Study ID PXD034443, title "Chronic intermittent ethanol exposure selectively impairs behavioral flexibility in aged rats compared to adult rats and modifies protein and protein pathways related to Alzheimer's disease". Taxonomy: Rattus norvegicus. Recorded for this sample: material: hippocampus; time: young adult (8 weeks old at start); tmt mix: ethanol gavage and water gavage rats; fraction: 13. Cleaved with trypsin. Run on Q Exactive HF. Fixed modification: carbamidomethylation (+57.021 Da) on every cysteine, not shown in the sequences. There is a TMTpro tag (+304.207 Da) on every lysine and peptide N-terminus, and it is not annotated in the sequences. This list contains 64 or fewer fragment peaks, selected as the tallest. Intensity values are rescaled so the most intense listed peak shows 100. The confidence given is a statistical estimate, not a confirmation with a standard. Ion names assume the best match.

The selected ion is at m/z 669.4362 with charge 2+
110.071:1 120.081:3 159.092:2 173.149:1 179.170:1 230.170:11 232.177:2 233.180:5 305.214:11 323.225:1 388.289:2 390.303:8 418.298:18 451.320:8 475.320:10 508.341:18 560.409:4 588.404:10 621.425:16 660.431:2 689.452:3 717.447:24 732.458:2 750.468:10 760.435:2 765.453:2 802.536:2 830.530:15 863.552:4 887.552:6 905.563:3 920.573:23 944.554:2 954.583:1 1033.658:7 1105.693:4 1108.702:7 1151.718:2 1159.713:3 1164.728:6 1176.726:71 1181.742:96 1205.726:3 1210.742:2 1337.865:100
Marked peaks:
- 451.320: y1+
- 508.341: y2+
- 621.425: y3+
- 750.468: y4+
- 863.552: y5+
- 920.573: y6+
- 418.298: b1+
- 475.320: b2+
- 588.404: b3+
- 717.447: b4+
- 830.530: b5+
- 887.552: b6+
- 732.458: y4-H2O+
- 390.303: a1+
- 560.409: a3+
- 689.452: a4+
- 802.536: a5+
- 660.431: p-H2O++
- 1337.865: p+
- 305.214: intact tag
Hits:
- LGLELGK - 0.60
- LGIEIGK - 0.40
Leucine and isoleucine cannot be told apart here.
Precursor neutral mass: 1336.858 Da